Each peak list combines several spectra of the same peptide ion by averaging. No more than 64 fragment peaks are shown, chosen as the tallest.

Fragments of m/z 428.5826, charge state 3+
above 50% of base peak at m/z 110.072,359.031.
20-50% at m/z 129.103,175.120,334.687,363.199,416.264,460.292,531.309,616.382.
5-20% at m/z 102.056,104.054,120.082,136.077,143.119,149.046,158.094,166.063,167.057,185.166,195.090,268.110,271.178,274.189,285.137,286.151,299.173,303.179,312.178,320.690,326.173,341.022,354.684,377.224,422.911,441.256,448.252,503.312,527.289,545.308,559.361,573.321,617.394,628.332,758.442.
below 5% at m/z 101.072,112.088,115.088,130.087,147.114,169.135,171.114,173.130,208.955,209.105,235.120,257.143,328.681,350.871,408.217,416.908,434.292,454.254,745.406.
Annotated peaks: 175.120 -> y1 +R, 460.292 -> y4 +TAL, 559.361 -> y5 +V, 616.382 -> y6 +G, 377.224 -> y7^2 +H, 531.309 -> b4, 334.687 -> b5^2 +H, 363.199 -> b6^2 +G, 158.094 -> y1-NH3, 271.178 -> y2-NH3, 326.173 -> b5-NH3^2, 354.684 -> b6-NH3^2, 454.254 -> b8-H2O^2, 503.312 -> a4, 422.911 -> p-NH3^3, 195.090 -> int(HG), 110.072 -> immonium H, 112.088 -> immonium R-NH3, 120.082 -> immonium F, 617.394 -> y6 M+1
Peptide call: RIFNHGVTALR (0.99)
Calculated monoisotopic mass: 1282.7258 Da | Cleavages seen: 5 of 10

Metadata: The sample was obtained from Escherichia coli. Fragmentation was done with HCD.